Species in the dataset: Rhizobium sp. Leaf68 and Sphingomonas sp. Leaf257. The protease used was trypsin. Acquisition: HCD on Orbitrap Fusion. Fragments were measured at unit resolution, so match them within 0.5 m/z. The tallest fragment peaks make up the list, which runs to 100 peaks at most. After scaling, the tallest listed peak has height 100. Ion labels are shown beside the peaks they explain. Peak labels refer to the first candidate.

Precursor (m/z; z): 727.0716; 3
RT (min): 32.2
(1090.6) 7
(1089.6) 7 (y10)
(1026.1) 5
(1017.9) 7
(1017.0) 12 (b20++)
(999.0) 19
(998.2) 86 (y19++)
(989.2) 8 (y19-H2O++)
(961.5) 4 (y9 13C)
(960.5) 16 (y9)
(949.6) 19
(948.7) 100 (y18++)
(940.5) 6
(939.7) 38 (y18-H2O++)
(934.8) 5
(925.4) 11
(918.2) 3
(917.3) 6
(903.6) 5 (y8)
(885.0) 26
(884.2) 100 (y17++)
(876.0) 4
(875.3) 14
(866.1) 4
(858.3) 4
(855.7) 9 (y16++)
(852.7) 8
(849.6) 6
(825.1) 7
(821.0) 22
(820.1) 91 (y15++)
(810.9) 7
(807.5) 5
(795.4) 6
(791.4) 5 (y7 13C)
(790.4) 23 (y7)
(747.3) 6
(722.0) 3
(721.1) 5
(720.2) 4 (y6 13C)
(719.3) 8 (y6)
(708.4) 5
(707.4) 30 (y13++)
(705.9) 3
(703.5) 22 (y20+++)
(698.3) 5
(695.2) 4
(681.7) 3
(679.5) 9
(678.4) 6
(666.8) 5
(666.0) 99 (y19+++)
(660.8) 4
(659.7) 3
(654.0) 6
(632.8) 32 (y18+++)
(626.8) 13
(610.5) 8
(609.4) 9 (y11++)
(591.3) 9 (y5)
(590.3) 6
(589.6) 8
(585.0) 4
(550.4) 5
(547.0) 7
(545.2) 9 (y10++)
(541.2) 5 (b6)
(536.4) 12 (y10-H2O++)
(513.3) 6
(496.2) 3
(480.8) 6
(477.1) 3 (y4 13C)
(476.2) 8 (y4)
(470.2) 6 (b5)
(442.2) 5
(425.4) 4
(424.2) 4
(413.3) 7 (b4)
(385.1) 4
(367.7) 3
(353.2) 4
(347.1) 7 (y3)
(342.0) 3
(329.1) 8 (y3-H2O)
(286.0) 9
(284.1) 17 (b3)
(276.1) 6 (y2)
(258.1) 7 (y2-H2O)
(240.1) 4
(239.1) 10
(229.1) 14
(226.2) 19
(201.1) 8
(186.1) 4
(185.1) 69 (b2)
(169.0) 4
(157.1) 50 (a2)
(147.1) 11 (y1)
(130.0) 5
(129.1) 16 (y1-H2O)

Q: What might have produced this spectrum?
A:
  ALVEGAPKPVKEGIAKDEAEK (99%)

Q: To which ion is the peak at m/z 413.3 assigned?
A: At m/z 413.3: b4, corresponding to the first 4 residues (ALVE), charge 1+.